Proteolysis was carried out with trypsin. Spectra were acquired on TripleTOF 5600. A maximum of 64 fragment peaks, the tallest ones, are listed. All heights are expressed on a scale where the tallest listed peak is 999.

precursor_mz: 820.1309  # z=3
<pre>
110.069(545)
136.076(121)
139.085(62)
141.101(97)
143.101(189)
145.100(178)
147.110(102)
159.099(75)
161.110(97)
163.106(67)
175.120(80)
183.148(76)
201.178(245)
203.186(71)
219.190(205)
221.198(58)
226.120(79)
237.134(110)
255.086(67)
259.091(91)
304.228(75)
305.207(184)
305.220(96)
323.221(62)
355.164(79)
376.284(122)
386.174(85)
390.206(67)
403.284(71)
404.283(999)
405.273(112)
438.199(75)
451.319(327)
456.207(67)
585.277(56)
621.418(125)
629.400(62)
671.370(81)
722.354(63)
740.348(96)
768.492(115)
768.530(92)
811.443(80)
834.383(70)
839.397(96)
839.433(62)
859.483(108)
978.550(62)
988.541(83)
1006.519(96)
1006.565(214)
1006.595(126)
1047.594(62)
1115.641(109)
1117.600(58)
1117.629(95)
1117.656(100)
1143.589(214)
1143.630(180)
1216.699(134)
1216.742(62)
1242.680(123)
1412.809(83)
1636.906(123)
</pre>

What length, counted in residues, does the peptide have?
A total of 16 residues.

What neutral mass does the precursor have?
2457.371 Da [(m/z − 1.00728) × 3].

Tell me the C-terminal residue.
Lysine, K.

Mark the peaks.
imm(H) (110.069), imm(Y) (136.076), internal PQ (226.120), internal HV (237.134), internal PQE (355.164), a1 (376.284), b1 (404.283), y1 (451.319), y3 (621.418), b3 (629.400), b9^2+ (671.370), y4 (768.492), b5 (859.483), b6-H2O (988.541), b6 (1006.565), y7 (1117.629), b7 (1143.630), y8 (1216.699), b8 (1242.680), b10 (1412.809)

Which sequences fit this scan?
(+304.21)-VPQETFHVVAYDFGIK(+304.21)
Match probability: 99%